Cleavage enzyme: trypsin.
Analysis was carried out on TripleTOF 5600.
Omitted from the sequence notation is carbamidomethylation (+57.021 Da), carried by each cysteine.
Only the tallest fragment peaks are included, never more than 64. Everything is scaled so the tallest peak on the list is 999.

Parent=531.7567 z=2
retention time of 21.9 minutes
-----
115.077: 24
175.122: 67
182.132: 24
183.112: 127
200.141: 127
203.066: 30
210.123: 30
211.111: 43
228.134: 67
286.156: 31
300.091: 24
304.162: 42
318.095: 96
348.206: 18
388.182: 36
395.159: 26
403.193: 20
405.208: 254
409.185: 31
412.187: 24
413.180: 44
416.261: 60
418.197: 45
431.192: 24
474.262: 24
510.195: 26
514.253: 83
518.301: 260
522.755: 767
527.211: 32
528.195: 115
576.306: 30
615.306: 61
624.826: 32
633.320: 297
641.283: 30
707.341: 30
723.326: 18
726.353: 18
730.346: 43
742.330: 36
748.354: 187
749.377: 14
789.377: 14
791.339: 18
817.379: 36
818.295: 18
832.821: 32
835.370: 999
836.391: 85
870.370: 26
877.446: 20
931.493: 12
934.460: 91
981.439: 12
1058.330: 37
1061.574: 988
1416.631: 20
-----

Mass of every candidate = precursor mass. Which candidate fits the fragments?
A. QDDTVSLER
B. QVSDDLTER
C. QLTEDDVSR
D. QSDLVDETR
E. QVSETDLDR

Option B. Matched fragment ions of the b and y series: 2 for A, 9 for B, 1 for C, 2 for D and 5 for E.

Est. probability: 0.99
Annotated peaks:
304.162: y(2)
405.208: y(3)
518.301: y(4)
633.320: y(5)
748.354: y(6)
835.370: y(7)
418.197: y(7)²⁺
934.460: y(8)
228.134: b(2)
286.156: y(2)-H2O
388.182: y(3)-NH3
615.306: y(5)-H2O
730.346: y(6)-H2O
817.379: y(7)-H2O
409.185: y(7)-H2O²⁺
210.123: b(2)-H2O
211.111: b(2)-NH3
412.187: b(4)-H2O
527.211: b(5)-H2O
528.195: b(5)-NH3
641.283: b(6)-NH3
742.330: b(7)-NH3
870.370: b(8)-H2O
200.141: a(2)
522.755: prec-H2O²⁺
203.066: SD internal
318.095: SDD internal